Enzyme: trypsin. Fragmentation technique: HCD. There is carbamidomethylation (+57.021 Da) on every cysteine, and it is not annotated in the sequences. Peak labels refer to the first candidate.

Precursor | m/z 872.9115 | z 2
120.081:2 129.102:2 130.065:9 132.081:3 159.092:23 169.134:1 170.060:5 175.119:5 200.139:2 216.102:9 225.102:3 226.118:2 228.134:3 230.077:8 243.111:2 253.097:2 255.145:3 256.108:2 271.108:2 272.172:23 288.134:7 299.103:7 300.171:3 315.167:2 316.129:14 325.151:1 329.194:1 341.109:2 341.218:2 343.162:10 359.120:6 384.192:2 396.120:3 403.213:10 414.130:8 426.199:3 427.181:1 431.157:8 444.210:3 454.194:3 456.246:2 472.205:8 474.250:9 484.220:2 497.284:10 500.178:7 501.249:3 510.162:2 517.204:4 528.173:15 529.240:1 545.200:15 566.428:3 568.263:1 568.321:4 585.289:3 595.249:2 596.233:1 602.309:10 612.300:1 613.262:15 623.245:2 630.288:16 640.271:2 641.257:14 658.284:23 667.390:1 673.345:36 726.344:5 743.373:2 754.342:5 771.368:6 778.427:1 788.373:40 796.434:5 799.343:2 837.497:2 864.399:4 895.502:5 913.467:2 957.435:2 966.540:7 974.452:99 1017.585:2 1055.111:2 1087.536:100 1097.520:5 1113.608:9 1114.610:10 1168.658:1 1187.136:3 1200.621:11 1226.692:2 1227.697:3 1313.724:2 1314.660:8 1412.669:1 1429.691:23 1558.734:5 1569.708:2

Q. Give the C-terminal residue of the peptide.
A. Arginine (R).

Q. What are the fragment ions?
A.
Imm-W	159.092
y1	175.119
int. NI-CO	200.139
int. NI	228.134
int. DN	230.077
y2-NH3	255.145
y2	272.172
a2	288.134
int. IW	300.171
b2	316.129
int. EDN-H2O	341.109
int. NII	341.218
int. DNI	343.162
int. EDN	359.120
y3	403.213
b3	431.157
int. DNII	456.246
int. EDNI	472.205
y4	474.250
a4	517.204
b4-NH3	528.173
b4	545.200
y5	602.309
a5	630.288
b5-H2O	640.271
b5-NH3	641.257
b5	658.284
y6	673.345
a6	743.373
b6-NH3	754.342
b6	771.368
y7	788.373
precursor-NH3^2	864.399
y8	974.452
y9	1087.536
y10	1200.621
y11	1314.660
y12-NH3	1412.669
y12	1429.691
y13	1558.734

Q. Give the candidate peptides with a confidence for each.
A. WEDNIIWDAQAMPR
P(correct): 0.99

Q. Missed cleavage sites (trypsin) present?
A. No.

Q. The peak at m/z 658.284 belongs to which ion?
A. m/z 658.284 is b5: the first 5 residues (WEDNI), charge 1+.

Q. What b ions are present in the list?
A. b2, b3, b4, b5 and b6.

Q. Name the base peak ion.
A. That's y9 at m/z 1087.536, in other words the last 9 residues (IWDAQAMPR), charge 1+.